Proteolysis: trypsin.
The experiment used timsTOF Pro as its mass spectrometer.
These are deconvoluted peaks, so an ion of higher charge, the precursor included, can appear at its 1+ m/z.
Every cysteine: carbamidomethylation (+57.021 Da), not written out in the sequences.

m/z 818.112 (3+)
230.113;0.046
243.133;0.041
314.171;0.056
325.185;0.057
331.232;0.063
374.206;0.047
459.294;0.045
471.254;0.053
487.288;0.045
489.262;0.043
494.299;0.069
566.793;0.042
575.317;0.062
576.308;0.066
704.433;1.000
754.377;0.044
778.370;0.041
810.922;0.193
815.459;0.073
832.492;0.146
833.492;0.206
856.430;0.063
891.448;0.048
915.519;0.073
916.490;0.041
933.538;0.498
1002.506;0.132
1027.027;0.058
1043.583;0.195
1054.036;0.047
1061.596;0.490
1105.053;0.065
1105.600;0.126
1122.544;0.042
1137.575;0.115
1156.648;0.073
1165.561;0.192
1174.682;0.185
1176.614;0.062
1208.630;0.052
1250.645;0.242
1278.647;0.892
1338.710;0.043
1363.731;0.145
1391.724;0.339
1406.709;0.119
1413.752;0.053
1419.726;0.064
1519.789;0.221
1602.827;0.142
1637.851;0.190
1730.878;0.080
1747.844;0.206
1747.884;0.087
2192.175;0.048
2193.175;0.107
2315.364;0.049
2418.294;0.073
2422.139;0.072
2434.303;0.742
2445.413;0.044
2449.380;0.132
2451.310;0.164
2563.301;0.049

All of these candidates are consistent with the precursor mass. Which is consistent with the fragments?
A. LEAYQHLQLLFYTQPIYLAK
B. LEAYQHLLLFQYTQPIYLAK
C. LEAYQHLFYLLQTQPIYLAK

Best fit: C

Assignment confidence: 99%
Peak annotations:
- 331.23: y3
- 494.30: y4
- 704.43: y6
- 832.49: y7
- 933.54: y8
- 1061.60: y9
- 1174.68: y10
- 1105.60: y18^2
- 243.13: b2
- 314.17: b3
- 1002.51: b8
- 1165.56: b9
- 1278.65: b10
- 1391.72: b11
- 1519.79: b12
- 810.92: b13^2
- 815.46: y7-NH3
- 915.52: y8-H2O
- 1043.58: y9-H2O
- 2192.18: y18-H2O
- 2193.18: y18-NH3
- 1602.83: b13-H2O
- 1730.88: b14-H2O
- 1137.58: a9
- 1363.73: a11
- 230.11: internal QT
- 374.21: internal PIY
- 471.25: internal LQTQ
- 487.29: internal PIYL